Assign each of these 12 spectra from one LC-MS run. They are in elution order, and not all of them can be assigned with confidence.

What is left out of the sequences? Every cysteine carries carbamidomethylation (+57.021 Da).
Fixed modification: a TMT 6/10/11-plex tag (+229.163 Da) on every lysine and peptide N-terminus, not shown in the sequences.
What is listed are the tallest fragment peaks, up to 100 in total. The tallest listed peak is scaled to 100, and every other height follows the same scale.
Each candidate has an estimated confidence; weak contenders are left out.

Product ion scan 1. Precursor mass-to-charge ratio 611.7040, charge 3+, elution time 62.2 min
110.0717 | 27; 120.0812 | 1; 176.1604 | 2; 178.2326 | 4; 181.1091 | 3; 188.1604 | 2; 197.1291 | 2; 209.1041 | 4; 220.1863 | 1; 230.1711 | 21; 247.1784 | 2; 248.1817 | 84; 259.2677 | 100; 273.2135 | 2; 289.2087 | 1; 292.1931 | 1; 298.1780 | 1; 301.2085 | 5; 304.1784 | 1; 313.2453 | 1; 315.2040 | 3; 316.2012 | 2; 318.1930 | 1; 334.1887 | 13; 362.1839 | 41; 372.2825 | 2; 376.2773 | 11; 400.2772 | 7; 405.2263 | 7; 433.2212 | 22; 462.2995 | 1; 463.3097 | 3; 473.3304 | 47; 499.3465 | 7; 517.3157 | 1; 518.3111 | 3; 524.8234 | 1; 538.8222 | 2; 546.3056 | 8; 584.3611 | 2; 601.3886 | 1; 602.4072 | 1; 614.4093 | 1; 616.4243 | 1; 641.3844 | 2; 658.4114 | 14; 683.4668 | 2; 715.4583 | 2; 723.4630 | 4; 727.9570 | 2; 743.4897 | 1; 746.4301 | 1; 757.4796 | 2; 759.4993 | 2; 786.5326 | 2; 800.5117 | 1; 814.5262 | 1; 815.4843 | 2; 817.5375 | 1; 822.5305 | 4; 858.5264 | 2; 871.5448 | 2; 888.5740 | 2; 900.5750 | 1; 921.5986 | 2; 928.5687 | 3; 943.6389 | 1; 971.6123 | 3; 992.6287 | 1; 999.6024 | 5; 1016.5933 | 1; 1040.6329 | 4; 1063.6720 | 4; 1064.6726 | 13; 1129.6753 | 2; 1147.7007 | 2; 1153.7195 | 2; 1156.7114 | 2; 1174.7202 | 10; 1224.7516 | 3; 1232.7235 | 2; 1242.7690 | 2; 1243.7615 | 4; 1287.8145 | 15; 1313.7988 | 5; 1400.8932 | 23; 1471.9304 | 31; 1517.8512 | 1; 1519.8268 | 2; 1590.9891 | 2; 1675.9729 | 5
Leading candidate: Q[Ammonia-loss]LHALLSTVGQPK [likely]
Explained peaks: y2 473.3304, immonium H 110.0717, cleaved tag 230.1711, y4 658.4114, y1 376.2773, y8-H2O 1040.6329, y10 isotope 1243.7615, y10-H2O 1224.7516, y10 1242.7690, y4-NH3 641.3844, y6 858.5264, y5 757.4796, b10 1232.7235, y3-NH3 584.3611, y9-H2O 1153.7195, b8^2 538.8222, y3 601.3886

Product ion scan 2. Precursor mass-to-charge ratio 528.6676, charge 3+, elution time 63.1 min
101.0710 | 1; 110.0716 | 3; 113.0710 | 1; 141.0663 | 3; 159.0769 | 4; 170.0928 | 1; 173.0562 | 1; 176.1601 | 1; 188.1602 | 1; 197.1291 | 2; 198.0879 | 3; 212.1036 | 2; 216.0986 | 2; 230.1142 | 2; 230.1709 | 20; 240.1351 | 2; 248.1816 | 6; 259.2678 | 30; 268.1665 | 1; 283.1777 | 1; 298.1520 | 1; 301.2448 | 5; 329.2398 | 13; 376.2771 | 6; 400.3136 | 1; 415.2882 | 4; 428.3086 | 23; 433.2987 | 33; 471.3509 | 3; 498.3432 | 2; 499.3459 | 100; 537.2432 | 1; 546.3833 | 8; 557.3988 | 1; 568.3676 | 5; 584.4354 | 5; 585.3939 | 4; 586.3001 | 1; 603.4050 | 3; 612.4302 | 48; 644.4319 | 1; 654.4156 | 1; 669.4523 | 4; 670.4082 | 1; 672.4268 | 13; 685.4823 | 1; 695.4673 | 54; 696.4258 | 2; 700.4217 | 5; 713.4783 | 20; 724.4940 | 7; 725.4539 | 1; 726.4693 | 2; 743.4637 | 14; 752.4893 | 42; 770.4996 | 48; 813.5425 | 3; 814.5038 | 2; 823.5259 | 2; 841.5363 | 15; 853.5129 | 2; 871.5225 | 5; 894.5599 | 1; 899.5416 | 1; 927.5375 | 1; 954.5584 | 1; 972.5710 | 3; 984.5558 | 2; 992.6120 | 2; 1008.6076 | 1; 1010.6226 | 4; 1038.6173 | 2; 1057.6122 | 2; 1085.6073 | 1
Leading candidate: VVAITGAAS[Dehydrated]GLGK [very likely]
Precursor mass error: -0.2 ppm
Intensity explained: 84%
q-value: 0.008
Protein's organism: Bacillus subtilis
Stretches of unproven order: none
Explained peaks: b3 499.3459, b5-H2O 695.4673, b6 770.4996, b4 612.4302, b6-H2O 752.4893, y2 433.2987, b2 428.3086, b5 713.4783, cleaved tag 230.1709, b7 841.5363, y6 743.4637, y5 672.4268, b1 329.2398, y3 546.3833, y1 376.2771, y8 871.5225, a1 301.2448, a4 584.4354, y4-H2O 585.3939, TG internal 159.0769, a10 1010.6226, y2-H2O 415.2882, a3 471.3509, y4 603.4050, a7 813.5425, AS[Dehydrated] internal 141.0663, y9 972.5710, AS[Dehydrated]G internal 198.0879, b7-H2O 823.5259, b10 1038.6173, TGA internal 230.1142, AAS[Dehydrated] internal 212.1036, y7 814.5038, S[Dehydrated]GL internal 240.1351, y8-H2O 853.5129, a2 400.3136, b8-H2O 894.5599, a5 685.4823, y6-H2O 725.4539, y9-H2O 954.5584, AS[Dehydrated]-CO internal 113.0710, y5-H2O 654.4156

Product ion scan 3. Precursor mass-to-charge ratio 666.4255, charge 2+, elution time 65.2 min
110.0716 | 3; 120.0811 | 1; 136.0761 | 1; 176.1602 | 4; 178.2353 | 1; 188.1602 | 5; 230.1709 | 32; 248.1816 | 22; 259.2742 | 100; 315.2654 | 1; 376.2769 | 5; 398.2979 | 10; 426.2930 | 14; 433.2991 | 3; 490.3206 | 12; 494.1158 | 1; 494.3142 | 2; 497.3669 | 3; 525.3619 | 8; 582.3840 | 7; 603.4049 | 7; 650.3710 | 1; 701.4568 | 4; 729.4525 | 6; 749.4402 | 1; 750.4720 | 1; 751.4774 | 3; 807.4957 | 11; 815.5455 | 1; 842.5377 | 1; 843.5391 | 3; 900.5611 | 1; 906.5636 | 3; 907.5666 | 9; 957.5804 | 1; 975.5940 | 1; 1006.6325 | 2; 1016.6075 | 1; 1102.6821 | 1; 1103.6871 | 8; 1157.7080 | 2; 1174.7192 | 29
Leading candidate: PVVGFIGGK [near certain]
Precursor mass error: -1.1 ppm
Intensity explained: 39%
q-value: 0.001
Protein's organism: Bacillus subtilis
Stretches of unproven order: P1-V2
Explained peaks: cleaved tag 230.1709, b2 426.2930, y3 490.3206, y6 807.4957, a2 398.2979, b3 525.3619, b4 582.3840, y4 603.4049, b5 729.4525, y1 376.2769, a5 701.4568, y2 433.2991, a3 497.3669, y7 906.5636, b6 842.5377, immonium F 120.0811, y5 750.4720

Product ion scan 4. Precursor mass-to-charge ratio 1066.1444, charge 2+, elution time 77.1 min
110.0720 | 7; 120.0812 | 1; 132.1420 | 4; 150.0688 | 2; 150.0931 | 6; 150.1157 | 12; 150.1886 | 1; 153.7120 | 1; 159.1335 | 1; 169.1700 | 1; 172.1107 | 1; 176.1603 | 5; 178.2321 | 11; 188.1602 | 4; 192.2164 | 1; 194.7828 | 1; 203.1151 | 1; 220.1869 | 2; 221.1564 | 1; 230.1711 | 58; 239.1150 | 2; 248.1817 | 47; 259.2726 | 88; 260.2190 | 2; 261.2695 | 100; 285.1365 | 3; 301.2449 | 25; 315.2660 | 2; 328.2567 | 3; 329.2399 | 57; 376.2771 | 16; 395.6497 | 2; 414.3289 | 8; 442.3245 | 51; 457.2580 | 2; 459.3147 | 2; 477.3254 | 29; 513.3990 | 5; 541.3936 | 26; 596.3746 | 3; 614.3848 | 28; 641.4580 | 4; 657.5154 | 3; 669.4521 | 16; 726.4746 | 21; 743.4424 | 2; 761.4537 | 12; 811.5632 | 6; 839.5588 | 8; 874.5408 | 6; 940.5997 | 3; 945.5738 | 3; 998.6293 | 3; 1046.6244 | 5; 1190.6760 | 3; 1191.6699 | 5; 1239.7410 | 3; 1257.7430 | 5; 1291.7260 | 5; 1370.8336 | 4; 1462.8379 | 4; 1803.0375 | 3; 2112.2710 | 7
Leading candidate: VIVQGITGSTALFHTK as its M+1 isotope [near certain]
Intensity explained: 55%
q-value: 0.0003
Protein's organism: Bacillus subtilis
Stretches of unproven order: G8-S9
Explained peaks: cleaved tag 230.1711, b1 329.2399, b2 442.3245, y2 477.3254, y3 614.3848, b3 541.3936, a1 301.2449, b5 726.4746, b4 669.4521, y1 376.2771, y4 761.4537, b6 839.5588, a2 414.3289, immonium H 110.0720, a6 811.5632, y5 874.5408, y10 1291.7260, y9 isotope 1191.6699, y7 1046.6244, a3 513.3990, a4 641.4580, y3-H2O 596.3746, FH internal 285.1365, y9 1190.6760, y6 945.5738, b7 940.5997, y2-H2O 459.3147, HT internal 239.1150, y4-H2O 743.4424, immonium F 120.0812

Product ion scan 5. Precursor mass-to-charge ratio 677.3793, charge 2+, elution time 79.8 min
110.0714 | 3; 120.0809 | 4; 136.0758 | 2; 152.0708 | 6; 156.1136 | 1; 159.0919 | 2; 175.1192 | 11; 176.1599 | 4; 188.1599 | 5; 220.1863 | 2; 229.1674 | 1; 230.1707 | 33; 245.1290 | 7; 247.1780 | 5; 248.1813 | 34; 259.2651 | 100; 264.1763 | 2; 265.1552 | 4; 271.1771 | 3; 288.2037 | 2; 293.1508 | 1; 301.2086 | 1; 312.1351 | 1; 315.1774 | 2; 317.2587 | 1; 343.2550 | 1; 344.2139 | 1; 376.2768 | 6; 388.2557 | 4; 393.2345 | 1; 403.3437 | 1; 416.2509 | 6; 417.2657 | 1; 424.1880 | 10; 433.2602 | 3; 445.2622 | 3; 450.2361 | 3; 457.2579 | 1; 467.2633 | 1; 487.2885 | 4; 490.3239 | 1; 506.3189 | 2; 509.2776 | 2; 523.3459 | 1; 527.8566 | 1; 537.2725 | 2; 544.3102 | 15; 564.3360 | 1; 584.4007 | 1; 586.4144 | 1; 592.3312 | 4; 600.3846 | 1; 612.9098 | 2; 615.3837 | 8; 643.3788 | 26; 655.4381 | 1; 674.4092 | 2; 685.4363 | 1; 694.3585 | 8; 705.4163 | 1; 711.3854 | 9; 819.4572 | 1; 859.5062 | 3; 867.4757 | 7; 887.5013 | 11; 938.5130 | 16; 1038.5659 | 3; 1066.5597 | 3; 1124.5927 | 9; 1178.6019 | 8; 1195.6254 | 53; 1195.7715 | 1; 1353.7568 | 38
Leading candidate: none found

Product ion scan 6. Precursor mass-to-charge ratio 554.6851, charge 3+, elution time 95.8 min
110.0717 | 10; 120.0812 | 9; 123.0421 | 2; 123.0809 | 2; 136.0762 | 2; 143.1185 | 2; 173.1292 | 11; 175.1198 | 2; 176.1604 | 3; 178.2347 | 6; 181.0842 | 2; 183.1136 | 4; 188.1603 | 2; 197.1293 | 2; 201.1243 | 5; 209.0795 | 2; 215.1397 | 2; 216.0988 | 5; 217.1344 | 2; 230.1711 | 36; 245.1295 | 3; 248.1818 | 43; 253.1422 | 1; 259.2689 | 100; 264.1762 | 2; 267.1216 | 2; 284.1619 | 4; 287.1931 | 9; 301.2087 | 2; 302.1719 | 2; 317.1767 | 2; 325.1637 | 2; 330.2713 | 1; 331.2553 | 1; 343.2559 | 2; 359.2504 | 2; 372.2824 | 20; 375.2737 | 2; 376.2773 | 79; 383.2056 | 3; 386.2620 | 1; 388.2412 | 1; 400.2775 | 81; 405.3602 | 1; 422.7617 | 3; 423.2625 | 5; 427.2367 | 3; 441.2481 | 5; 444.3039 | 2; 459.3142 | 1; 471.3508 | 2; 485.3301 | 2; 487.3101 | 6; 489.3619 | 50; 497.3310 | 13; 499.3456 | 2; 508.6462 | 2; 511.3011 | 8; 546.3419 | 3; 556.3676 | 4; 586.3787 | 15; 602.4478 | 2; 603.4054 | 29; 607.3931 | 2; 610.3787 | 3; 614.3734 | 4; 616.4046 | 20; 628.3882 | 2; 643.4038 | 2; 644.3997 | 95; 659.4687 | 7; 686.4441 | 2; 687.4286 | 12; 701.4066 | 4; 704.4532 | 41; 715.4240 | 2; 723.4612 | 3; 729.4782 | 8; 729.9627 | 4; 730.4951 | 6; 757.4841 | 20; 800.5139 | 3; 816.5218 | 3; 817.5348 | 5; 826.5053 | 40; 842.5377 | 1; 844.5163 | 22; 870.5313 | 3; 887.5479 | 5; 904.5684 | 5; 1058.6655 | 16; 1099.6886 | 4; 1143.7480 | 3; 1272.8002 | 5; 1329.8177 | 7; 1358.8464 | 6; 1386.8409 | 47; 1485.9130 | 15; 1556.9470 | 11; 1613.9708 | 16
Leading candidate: GIPFISITNLK as its M+1 isotope [near certain]
Intensity explained: 61%
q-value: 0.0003
Protein's organism: Bacillus subtilis
Stretches of unproven order: none
Explained peaks: b4 644.3997, b2 400.2775, y1 376.2773, y2 489.3619, y4 704.4532, b6-H2O 826.5053, cleaved tag 230.1711, y3 603.4054, b6 844.5163, b5 757.4841, a4 616.4046, a2 372.2824, y3-NH3 586.3787, b3 497.3310, y4-NH3 687.4286, IS-CO internal 173.1292, b1 287.1931, immonium F 120.0812, y5 817.5348, y6 904.5684, IS internal 201.1243, TN internal 216.0988, y6-NH3 887.5479, IS-H2O internal 183.1136, SIT-H2O internal 284.1619, a6 816.5218, y5-NH3 800.5139, PF internal 245.1295, PF-CO internal 217.1344, y4-H2O 686.4441, SIT internal 302.1719, IT internal 215.1397, y2-H2O 471.3508, IT-H2O internal 197.1293, y1-NH3 359.2504

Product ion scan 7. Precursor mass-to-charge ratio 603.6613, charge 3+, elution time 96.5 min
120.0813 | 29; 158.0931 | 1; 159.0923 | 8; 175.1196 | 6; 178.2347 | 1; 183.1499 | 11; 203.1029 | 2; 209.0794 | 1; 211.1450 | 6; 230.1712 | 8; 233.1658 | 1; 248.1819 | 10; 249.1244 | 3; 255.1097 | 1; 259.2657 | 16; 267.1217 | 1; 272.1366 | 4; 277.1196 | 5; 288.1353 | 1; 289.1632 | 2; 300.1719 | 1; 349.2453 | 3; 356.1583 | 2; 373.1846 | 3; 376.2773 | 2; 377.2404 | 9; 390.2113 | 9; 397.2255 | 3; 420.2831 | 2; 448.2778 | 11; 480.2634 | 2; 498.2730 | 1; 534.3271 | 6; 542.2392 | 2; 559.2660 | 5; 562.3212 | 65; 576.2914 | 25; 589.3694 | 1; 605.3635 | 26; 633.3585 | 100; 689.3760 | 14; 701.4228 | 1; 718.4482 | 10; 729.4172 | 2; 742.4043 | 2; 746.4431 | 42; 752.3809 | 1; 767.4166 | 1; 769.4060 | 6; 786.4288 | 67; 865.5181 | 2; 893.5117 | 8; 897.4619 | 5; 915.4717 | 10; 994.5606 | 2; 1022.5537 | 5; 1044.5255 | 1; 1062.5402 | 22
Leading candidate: FANAIFEPLWTNR as its M+1 isotope [near certain]
Intensity explained: 92%
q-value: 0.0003
Protein's organism: Bacillus subtilis
Stretches of unproven order: none
Explained peaks: b4 633.3585, y6 786.4288, b3 562.3212, b5 746.4431, immonium F 120.0813, a4 605.3635, y4 576.2914, y8 1062.5402, y5 689.3760, b2 448.2778, PL-CO internal 183.1499, a5 718.4482, y7 915.4717, y3 390.2113, b1 377.2404, cleaved tag 230.1712, b6 893.5117, immonium W 159.0923, y6-NH3 769.4060, y1 175.1196, PL internal 211.1450, a3 534.3271, FE internal 277.1196, b7 1022.5537, y4-NH3 559.2660, y7-H2O 897.4619, y2-NH3 272.1366, FE-CO internal 249.1244, y3-NH3 373.1846, PLW internal 397.2255, a1 349.2453, y2 289.1632, a6 865.5181, b5-NH3 729.4172, a7 994.5606, a2 420.2831, PLWT internal 498.2730, y1-NH3 158.0931, WT internal 288.1353, y8-H2O 1044.5255, LW internal 300.1719

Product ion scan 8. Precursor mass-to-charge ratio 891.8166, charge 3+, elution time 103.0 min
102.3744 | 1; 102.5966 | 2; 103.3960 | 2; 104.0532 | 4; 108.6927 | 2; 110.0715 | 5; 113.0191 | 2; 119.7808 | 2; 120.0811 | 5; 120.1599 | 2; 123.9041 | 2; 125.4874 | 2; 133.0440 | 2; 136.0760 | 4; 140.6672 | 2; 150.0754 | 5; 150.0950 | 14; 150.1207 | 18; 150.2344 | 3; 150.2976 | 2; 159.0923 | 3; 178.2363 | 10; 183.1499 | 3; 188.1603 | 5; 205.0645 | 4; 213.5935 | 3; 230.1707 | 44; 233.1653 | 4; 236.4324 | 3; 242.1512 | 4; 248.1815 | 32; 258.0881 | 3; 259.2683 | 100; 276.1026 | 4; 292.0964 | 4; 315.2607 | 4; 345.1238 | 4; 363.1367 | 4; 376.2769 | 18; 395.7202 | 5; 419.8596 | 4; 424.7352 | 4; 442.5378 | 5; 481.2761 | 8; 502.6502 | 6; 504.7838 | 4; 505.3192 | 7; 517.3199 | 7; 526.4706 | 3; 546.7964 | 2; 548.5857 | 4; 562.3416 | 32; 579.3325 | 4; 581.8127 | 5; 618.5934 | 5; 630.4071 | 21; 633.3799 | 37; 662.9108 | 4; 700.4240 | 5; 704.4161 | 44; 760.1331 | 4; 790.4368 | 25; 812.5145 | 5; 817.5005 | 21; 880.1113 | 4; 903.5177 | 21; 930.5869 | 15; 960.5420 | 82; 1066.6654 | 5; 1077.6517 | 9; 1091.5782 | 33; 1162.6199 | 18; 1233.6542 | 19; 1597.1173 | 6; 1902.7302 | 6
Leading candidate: VSTICIGMAASM[Oxidation]GAFLLAAGEK as its M+1 isotope [near certain]
Intensity explained: 58%
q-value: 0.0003
Protein's organism: Bacillus subtilis
Stretches of unproven order: V1-T3, S11-A14
Explained peaks: b7 960.5420, cleaved tag 230.1707, y5 704.4161, y4 633.3799, b8 1091.5782, y3 562.3416, b5 790.4368, y6 817.5005, b6 903.5177, b4 630.4071, b10 1233.6542, b9 1162.6199, y1 376.2769, y7 930.5869, y8 1077.6517, b3 517.3199, y2 505.3192, immonium F 120.0811, M[Oxidation]G internal 205.0645, ASM[Oxidation]G internal 363.1367, immonium M 104.0532, M[Oxidation]GA internal 276.1026, SM[Oxidation]G internal 292.0964, immonium C(cam) 133.0440

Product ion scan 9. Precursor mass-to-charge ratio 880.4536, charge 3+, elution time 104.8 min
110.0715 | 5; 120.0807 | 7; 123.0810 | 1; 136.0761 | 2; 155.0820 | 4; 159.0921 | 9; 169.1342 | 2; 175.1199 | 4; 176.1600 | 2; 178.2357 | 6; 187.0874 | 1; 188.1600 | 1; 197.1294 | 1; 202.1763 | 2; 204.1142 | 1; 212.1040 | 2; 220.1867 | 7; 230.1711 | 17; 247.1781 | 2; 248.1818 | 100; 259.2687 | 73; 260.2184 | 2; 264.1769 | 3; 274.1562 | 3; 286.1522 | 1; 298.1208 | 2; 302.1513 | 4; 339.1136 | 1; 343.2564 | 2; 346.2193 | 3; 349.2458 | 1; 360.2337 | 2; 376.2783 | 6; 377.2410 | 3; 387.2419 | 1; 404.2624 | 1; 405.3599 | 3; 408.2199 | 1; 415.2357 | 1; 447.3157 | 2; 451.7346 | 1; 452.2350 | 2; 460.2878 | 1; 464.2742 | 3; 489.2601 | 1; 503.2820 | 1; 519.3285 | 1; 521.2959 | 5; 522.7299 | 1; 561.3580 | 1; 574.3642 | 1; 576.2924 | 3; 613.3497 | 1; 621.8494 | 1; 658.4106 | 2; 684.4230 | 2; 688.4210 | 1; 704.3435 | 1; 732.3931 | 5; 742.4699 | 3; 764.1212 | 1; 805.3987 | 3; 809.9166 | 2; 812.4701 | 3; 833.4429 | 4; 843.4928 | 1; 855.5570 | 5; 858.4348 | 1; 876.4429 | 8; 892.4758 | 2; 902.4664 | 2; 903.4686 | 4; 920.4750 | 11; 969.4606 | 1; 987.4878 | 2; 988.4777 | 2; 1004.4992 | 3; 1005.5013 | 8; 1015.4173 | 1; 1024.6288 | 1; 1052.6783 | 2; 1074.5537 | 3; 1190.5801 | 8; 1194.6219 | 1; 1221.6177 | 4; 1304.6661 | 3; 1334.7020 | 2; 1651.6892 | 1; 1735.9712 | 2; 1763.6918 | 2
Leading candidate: FSGPNTSPGFLLWQATQSWQR as its M+2 isotope [near certain]
Intensity explained: 31%
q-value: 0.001
Protein's organism: Bacillus subtilis
Stretches of unproven order: P4-N5, P8-G9, T16-Q17, W19-Q20
Explained peaks: cleaved tag 230.1711, b7 920.4750, immonium W 159.0921, y7 876.4429, y9 1190.5801, y8 isotope 1005.5013, immonium F 120.0807, b5 732.3931, b3 521.2959, PGF internal 302.1513, y1 175.1199, b6 833.4429, b7-H2O isotope 903.4686, b10 1221.6177, y4 576.2924, y8 1004.4992, b2 464.2742, b9 1074.5537, y6 805.3987, b1 377.2410, a7 892.4758, b11 1334.7020, b7-H2O 902.4664, PGFL internal 415.2357, y3 489.2601, y7-H2O 858.4348, y2-NH3 286.1522, a1 349.2458, b3-H2O 503.2820

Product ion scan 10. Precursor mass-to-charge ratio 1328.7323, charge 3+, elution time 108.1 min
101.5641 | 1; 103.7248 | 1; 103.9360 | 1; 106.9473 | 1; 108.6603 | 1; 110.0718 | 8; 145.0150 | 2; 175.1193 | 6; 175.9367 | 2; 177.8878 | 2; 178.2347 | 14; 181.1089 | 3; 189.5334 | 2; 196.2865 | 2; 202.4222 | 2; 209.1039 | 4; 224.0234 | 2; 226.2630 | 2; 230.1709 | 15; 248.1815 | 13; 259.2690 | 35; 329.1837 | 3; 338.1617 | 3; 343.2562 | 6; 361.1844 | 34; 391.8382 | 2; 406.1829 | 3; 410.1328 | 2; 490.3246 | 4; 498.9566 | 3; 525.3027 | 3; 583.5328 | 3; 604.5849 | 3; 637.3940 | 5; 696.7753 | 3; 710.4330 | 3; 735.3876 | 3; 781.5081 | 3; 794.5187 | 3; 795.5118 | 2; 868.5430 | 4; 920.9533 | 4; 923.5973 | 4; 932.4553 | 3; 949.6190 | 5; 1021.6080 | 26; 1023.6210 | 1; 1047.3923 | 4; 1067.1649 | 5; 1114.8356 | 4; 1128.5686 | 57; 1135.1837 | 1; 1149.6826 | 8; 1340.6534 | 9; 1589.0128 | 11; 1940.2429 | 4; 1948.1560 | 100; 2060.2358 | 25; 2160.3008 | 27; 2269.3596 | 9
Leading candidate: IFFIRDPLKFPDLVHAFQPDPVTNIQDGER as its M+1 isotope [very likely]
Intensity explained: 63%
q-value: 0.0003
Protein's organism: Bacillus subtilis
Stretches of unproven order: I4-D6, P7-K9, P11-D12, L13-V14, H15-Q18, P19-D20, P21-V22, T23-D27, G28-E29
Explained peaks: b12 1948.1560, y10 1128.5686, y3 361.1844, b14 2160.3008, b6 1021.6080, cleaved tag 230.1709, b9 1589.0128, y12 1340.6534, immonium H 110.0718, b1 343.2562, y1 175.1193, b3 637.3940, b10^2 868.5430, b2 490.3246, HA internal 209.1039, y8 932.4553, PVTNI internal 525.3027, TNI internal 329.1837, HA-CO internal 181.1089

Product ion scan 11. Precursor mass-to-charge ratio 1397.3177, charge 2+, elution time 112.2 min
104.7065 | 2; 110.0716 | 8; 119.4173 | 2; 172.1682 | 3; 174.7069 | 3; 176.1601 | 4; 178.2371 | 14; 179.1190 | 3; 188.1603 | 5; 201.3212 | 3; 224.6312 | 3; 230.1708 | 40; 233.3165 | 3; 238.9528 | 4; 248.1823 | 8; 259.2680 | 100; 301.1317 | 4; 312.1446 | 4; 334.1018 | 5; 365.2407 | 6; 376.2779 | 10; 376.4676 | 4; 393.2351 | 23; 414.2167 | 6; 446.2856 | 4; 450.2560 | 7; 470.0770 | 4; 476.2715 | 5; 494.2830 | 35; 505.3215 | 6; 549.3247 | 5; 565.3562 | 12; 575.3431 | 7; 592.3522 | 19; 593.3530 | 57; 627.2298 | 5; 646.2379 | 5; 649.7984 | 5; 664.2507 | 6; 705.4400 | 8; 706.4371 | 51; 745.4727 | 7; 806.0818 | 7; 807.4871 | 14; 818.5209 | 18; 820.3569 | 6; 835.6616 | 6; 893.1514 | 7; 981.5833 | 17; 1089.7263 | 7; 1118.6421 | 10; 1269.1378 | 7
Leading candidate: YTVLTGNQTGALLLHYLLSEK as its M+1 isotope [very likely]
Intensity explained: 58%
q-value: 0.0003
Protein's organism: Bacillus subtilis
Stretches of unproven order: G6-L14
Explained peaks: b3 593.3530, b4 706.4371, cleaved tag 230.1708, b2 494.2830, b1 393.2351, y3 592.3522, y5 818.5209, y6 981.5833, b5 807.4871, a3 565.3562, y7 1118.6421, y1 376.2779, y4 705.4400, immonium H 110.0716, b3-H2O 575.3431, y2 505.3215, a1 365.2407, LHY internal 414.2167, b2-H2O 476.2715, HY internal 301.1317

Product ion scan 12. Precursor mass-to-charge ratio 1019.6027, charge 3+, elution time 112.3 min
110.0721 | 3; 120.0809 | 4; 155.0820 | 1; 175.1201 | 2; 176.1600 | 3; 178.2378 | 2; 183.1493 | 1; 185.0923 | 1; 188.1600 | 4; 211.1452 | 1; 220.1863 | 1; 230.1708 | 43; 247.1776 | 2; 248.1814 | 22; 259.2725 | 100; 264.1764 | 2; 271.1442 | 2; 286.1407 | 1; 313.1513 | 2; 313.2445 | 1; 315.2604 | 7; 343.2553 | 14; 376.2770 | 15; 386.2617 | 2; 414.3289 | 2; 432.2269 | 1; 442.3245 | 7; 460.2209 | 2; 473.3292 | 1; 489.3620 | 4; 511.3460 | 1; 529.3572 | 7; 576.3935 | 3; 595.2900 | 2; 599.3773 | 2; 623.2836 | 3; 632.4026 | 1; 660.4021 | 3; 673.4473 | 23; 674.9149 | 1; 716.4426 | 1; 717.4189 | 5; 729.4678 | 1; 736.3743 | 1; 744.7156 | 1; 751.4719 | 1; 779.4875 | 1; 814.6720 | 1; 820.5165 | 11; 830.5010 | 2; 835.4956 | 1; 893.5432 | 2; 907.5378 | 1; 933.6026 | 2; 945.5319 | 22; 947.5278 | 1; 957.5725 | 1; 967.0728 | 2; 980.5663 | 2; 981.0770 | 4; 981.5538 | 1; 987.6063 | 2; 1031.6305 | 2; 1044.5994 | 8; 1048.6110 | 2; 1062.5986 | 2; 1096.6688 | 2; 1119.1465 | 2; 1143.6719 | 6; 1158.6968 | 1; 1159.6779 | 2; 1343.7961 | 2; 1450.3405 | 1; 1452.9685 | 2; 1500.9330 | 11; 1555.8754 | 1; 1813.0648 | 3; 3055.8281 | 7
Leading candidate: LVSMGLDVVKPSGAFYIFPSIK as its M+1 isotope [near certain]
Intensity explained: 52%
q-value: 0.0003
Protein's organism: Bacillus subtilis
Stretches of unproven order: P11-A14
Explained peaks: cleaved tag 230.1708, y4 673.4473, b7 945.5319, y1 376.2770, b1 343.2553, b10 1500.9330, y5 820.5165, b8 1044.5994, b2 442.3245, b3 529.3572, a1 315.2604, b9 1143.6719, b5 717.4189, y2 489.3620, immonium F 120.0809, b14 1813.0648, PSGAFY internal 623.2836, b4 660.4021, y3 576.3935, b6 830.5010, b15^2 980.5663, KPSG internal 599.3773, a2 414.3289, y7 1096.6688, PSGAF internal 460.2209, y6 933.6026, PSGA internal 313.1513, a4 632.4026, b3-H2O 511.3460, y12 1555.8754, GLD internal 286.1407

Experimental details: Biological source: Bacillus subtilis PY79. Recorded for this sample: strain: PY79; material: mature spores; extract: high pH reversed-phase peptide fraction; fraction: 8. The digesting enzyme was trypsin. The mass spectrometer used for acquisition was Orbitrap Fusion.